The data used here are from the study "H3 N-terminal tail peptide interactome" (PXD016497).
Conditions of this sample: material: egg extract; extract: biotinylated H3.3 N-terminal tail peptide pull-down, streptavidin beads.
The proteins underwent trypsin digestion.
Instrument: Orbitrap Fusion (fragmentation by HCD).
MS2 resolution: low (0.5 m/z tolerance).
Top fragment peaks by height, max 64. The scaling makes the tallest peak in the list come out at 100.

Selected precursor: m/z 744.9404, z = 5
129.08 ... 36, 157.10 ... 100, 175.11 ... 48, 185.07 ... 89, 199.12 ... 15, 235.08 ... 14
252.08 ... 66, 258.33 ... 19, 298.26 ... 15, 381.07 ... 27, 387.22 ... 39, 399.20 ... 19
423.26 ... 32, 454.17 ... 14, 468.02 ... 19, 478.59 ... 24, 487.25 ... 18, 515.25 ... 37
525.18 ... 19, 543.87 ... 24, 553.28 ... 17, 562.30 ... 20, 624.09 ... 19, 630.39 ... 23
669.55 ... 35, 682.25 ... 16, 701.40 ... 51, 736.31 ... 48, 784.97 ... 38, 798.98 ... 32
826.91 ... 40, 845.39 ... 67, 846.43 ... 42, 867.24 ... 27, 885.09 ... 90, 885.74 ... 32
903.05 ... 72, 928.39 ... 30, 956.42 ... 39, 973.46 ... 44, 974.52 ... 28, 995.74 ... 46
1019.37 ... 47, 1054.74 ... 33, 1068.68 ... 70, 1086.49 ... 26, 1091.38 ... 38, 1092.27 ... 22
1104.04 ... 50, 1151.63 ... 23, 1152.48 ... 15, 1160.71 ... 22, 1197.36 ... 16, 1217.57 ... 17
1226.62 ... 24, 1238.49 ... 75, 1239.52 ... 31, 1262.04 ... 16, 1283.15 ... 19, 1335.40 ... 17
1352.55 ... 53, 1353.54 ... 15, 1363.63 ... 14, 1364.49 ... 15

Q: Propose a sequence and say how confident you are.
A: LASEQHAEEEEDFAEERYGVPSMIQSQDKPDR - 99%

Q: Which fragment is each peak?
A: 175.11: y1, 387.22: y3, 515.25: y4, 258.33: y4++, 630.39: y5, 845.39: y7, 423.26: y7++, 973.46: y8, 487.25: y8++, 1086.49: y9, 543.87: y9++, 1217.57: y10, 701.40: y12++, 669.55: y17+++, 736.31: y19+++, 1363.63: y23++, 995.74: y25+++, 1019.37: y26+++, 185.07: b2, 1160.71: b20++, 1151.63: b20-H2O++, 157.10: a2 or y1-H2O, 846.43: y7 13C, 974.52: y8 13C

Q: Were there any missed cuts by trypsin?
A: Missed cleavage count: 1; located after R17.